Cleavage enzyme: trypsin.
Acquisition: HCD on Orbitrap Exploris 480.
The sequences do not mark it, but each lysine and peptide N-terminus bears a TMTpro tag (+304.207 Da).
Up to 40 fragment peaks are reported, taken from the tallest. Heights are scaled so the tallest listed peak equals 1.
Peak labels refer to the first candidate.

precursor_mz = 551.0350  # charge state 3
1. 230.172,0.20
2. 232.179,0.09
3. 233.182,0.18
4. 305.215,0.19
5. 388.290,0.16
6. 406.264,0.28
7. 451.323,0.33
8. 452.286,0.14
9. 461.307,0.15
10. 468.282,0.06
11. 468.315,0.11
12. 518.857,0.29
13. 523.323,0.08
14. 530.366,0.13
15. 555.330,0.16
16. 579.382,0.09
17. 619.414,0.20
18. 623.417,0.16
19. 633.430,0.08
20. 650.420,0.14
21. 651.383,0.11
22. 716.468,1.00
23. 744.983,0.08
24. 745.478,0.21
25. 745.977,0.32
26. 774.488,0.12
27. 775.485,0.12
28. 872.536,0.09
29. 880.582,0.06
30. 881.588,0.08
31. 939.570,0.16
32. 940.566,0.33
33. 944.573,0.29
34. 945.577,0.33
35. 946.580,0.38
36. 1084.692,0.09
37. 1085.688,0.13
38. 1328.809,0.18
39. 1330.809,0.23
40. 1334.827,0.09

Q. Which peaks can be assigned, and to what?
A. 305.215 = cleaved tag | 406.264 = b1 | 451.323 = y1 | 468.315 = b3++ | 619.414 = y3 | 623.417 = y6++ | 716.468 = y4

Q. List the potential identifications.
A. TPKPPAK, probability 0.90; else TPKPAPK, probability 0.05

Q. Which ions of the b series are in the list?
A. b1 and b3.